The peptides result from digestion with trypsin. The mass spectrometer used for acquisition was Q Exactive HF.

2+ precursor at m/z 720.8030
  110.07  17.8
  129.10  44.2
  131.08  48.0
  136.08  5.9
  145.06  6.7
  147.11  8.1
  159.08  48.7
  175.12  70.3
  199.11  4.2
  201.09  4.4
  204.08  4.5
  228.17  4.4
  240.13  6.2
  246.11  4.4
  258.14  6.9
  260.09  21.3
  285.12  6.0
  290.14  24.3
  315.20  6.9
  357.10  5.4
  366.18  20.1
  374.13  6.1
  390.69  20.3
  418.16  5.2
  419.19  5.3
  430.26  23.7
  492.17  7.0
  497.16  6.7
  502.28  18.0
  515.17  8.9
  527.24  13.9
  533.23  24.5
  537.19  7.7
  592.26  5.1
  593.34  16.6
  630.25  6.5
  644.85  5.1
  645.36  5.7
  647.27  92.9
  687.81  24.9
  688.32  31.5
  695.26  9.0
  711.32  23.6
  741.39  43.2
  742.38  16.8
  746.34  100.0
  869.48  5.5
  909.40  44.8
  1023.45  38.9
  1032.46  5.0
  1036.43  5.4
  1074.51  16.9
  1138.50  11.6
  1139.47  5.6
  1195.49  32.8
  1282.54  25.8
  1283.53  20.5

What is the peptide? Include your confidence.
SASGDNYVNNEDR
ID confidence: 99%

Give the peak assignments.
746.34: y6, 647.27: y5, 175.12: y1, 159.08: b2, 131.08: a2, 909.40: y7, 1023.45: y8, 1195.49: y10, 533.23: y4, 290.14: y2, 260.09: int SGD, 695.26: b7, 515.17: b6-NH3, 145.06: int SG, 374.13: int SGDN, 285.12: b4-H2O, 136.08: imm. Y, 419.19: y3, 418.16: b5, 246.11: b3

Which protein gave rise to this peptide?
Diacylglycerol kinase (A0A7M7H7D2), residues 1190 to 1202.

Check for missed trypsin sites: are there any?
No, none.

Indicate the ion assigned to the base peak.
m/z 746.34 corresponds to y6, i.e. the last 6 residues (VNNEDR), charge 1+.